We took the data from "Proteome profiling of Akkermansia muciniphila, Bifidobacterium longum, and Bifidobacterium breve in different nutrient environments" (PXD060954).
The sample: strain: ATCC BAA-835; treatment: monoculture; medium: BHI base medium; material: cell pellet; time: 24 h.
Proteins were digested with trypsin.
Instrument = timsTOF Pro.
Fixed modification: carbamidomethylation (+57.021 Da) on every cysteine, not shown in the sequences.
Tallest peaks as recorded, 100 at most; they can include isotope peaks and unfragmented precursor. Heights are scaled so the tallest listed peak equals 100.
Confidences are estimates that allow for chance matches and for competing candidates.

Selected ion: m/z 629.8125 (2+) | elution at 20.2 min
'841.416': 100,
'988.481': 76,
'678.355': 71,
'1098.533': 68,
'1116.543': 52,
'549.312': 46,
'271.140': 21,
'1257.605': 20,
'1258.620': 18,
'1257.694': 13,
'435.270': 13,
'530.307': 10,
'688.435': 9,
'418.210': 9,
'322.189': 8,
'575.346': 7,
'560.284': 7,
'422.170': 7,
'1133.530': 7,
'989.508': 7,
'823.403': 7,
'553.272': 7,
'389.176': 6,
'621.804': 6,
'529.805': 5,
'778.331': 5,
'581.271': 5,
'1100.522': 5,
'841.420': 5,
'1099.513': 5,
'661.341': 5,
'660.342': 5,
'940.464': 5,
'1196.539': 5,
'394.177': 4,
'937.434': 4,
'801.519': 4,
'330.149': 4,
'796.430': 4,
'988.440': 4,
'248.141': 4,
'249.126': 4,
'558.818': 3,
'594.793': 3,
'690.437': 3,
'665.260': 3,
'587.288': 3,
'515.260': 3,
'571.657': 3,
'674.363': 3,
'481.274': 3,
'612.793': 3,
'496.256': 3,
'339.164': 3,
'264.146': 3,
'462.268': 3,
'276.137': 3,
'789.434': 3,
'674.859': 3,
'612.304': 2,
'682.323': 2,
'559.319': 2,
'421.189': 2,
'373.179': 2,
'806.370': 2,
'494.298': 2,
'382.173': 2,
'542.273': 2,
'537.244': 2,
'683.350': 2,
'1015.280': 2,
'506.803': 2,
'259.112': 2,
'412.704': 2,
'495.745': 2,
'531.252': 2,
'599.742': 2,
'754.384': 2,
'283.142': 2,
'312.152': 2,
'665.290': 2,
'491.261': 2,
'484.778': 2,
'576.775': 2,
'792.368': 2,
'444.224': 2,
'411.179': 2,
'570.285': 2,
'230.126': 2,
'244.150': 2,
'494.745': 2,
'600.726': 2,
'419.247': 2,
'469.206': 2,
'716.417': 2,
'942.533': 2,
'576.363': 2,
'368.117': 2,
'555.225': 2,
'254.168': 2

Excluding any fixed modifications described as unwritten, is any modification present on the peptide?
No, none to report.

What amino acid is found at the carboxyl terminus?
Arginine (R)

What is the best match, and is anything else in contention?
AAQFYENLFR (firm)

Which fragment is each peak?
b_3+ at 271.140 | y_2+ at 322.189 | y_6-NH3++ at 412.704 | b_4+ at 418.210 | y_3+ at 435.270 | y_7++ at 494.745 | y_4+ at 549.312 | a_5+ at 553.272 | b_5+ at 581.271 | y_5-H2O+ at 660.342 | y_5+ at 678.355 | y_6-H2O+ at 823.403 | y_6+ at 841.420 | b_8+ at 937.434 | y_7+ at 988.481 | y_8-H2O+ at 1098.533 | y_8-NH3+ at 1099.513 | y_8-NH3+ isotope at 1100.522 | y_8+ at 1116.543 | precursor+ at 1258.620